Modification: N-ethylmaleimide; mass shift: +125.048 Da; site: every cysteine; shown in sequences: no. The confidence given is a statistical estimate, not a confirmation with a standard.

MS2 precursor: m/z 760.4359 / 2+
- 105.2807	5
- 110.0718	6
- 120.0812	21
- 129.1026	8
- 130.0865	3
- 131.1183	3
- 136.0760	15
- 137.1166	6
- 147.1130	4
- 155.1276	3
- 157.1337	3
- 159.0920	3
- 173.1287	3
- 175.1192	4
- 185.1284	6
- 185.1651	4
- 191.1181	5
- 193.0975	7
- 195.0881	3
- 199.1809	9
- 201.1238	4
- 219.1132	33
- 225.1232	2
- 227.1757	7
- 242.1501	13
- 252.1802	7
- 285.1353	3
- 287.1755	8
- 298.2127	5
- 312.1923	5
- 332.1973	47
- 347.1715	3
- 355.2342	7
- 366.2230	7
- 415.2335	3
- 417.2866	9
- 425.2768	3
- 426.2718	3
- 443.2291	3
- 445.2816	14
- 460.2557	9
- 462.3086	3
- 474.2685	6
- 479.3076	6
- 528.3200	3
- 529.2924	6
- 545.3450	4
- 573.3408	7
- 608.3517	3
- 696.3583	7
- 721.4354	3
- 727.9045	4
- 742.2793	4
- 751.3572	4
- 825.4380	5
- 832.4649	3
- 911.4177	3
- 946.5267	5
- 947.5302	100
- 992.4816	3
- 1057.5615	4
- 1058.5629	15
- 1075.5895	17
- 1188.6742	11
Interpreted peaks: {"155.1276": "y(1)+", "252.1802": "y(2)+", "366.2230": "y(3)+", "479.3076": "y(4)+", "608.3517": "y(5)+", "721.4354": "y(6)+", "947.5302": "y(8)+", "474.2685": "y(8)++", "1075.5895": "y(9)+", "1188.6742": "y(10)+", "219.1132": "b(2)+", "332.1973": "b(3)+", "445.2816": "b(4)+", "573.3408": "b(5)+", "137.1166": "y(1)-H2O+", "832.4649": "y(7)-H2O+", "1058.5629": "y(9)-NH3+", "529.2924": "y(9)-H2O++", "191.1181": "a(2)+", "417.2866": "a(4)+", "545.3450": "a(5)+", "157.1337": "internal-AL-CO", "185.1284": "internal-AL", "199.1809": "internal-LL-CO", "227.1757": "internal-LL", "242.1501": "internal-LQ", "298.2127": "internal-ALL", "355.2342": "internal-LLQ", "426.2718": "internal-ALLQ", "696.3583": "internal-PELEIN", "120.0812": "F immonium"}
Matches:
1) FALLQPELEINPK(+8.01) | 0.99
Formula: C65[13C]6H114N14[15N]2O20
Calculated mass: 1518.8537 Da
Error: +2.3 ppm
Source protein: Heat shock protein 75 kDa, mitochondrial (Trap1, A1Z6L9)
Position in protein: 622-634
Protein's organism: Drosophila melanogaster
Neutral mass: 1518.857 Da

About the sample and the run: Sample species: Drosophila melanogaster. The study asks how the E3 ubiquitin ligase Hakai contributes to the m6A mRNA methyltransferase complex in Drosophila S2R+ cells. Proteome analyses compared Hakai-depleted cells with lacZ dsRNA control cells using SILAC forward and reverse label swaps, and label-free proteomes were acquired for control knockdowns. Experimental condition: strain: S2R+; material: cells; silac mix: Hakai knockdown (heavy) vs lacZ control knockdown (light), forward. The protease used was trypsin. The spectra come from Q Exactive Plus, and fragmentation was by HCD.